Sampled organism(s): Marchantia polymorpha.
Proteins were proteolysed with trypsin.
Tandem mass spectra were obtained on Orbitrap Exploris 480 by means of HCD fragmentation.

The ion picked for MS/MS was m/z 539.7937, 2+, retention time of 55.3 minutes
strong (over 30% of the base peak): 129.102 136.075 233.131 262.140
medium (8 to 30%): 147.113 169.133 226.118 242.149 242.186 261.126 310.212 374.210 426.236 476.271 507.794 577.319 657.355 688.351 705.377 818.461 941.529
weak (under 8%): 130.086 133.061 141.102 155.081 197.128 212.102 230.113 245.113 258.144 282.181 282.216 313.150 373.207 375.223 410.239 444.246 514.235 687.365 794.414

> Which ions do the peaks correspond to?
* 262.140 = y2
* 375.223 = y3
* 476.271 = y4
* 577.319 = y5
* 705.377 = y6
* 818.461 = y7
* 261.126 = b2
* 374.210 = b3
* 245.113 = y2-NH3
* 687.365 = y6-H2O
* 688.351 = y6-NH3
* 197.128 = b2-CH4SO
* 310.212 = b3-CH4SO
* 233.131 = a2
* 507.794 = parent-CH4SO(2+)
* 212.102 = int(QT-H2O)
* 230.113 = int(QT)
* 242.149 = int(IQ)
* 242.186 = int(LK)
* 444.246 = int(IQTT)

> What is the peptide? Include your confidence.
1. M[+15.9949]LIQTTLKD 0.99